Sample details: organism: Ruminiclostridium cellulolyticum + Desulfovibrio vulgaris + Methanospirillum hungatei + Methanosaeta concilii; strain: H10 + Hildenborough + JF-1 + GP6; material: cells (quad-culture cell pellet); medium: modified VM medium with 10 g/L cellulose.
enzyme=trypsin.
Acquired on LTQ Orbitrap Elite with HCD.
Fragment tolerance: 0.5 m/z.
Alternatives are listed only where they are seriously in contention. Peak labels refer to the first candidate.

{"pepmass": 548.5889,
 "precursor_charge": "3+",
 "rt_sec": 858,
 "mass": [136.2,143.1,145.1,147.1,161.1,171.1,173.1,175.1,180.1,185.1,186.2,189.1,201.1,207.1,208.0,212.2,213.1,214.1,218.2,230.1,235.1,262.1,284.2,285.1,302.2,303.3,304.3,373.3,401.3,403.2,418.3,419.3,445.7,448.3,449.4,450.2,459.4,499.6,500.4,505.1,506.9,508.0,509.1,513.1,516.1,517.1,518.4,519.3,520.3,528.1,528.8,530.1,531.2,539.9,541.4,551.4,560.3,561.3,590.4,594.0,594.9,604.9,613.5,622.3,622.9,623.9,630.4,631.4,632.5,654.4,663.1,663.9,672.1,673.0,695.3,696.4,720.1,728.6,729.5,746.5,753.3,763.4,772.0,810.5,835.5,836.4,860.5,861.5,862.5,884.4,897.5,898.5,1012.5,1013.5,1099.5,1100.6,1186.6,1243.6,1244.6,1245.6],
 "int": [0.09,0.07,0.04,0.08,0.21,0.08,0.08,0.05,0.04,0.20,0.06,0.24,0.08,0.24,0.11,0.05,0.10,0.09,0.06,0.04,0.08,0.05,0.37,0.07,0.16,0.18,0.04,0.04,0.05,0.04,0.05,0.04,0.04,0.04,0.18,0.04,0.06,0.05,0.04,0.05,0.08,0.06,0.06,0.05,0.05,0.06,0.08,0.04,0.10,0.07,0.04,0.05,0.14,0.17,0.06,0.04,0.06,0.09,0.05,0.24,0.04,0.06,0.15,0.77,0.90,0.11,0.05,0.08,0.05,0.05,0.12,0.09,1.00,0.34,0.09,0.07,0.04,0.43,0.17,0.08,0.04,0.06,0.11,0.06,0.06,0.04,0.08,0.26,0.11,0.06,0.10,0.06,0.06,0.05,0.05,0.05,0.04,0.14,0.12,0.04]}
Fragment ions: {"y12^2": 672.1, "y11^2": 622.3, "y13^2": 728.6, "b3-18": 284.2, "b2": 189.1, "y10^2": 594.0, "a2": 161.1, "y7^2": 449.4, "y2": 303.3, "b3": 302.2, "y11-18^2 or b12^2": 613.5, "y11": 1243.6, "y11 M+1": 1244.6, "y14^2": 772.0, "y7": 897.5, "y5": 695.3, "imm Y": 136.2, "y8^2": 506.9, "b2-18": 171.1, "y1": 147.1, "y8": 1012.5, "y6": 810.5, "y7 M+1": 898.5, "y9": 1099.5, "y3": 418.3, "y8 M+1": 1013.5, "y10": 1186.6}
Proposed peptide: TSLVGSSDSDNYDRK (99%)
Elemental formula: C66H106N20O29 | Calculated mass: 1642.7435 Da | Precursor error: +0.9 ppm | Bonds covered: 13 of 14 | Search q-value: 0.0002 | Stretches of unproven order: N11-Y12